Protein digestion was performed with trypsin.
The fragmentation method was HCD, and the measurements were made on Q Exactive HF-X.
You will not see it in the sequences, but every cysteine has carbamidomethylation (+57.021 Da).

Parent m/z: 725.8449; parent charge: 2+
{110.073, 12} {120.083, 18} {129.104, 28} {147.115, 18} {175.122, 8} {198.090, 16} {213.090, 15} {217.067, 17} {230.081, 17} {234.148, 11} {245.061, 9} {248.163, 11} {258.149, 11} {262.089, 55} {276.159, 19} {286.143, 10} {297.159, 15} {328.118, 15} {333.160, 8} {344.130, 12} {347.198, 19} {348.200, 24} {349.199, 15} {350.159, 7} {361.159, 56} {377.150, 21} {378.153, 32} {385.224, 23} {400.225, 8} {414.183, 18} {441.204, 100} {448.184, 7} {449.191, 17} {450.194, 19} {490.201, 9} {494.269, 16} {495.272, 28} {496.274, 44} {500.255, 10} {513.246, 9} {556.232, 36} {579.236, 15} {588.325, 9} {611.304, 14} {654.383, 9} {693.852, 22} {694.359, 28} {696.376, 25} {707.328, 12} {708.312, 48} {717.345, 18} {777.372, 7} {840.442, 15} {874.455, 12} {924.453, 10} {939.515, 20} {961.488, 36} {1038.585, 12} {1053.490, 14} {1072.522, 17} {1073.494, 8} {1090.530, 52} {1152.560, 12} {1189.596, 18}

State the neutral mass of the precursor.
1449.675 Da, which is the difference m/z − 1.00728 multiplied by 2.

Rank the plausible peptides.
M[Oxidation]NVESFNLDHTK 0.99

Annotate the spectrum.
147.12 -> y1 +K, 248.16 -> y2 +T, 385.22 -> y3 +H, 500.26 -> y4 +D, 874.46 -> y7 +FNL, 961.49 -> y8 +S, 1090.53 -> y9 +E, 1189.60 -> y10 +V, 262.09 -> b2 +M[Oxidation]N, 361.16 -> b3 +V, 490.20 -> b4 +E, 129.10 -> y1-H2O, 1072.52 -> y9-H2O, 1073.49 -> y9-NH3, 198.09 -> b2-CH4SO, 245.06 -> b2-NH3, 297.16 -> b3-CH4SO, 344.13 -> b3-NH3, 333.16 -> a3, 110.07 -> imm(H), 120.08 -> imm(F)

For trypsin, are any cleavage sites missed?
Missed sites: 0.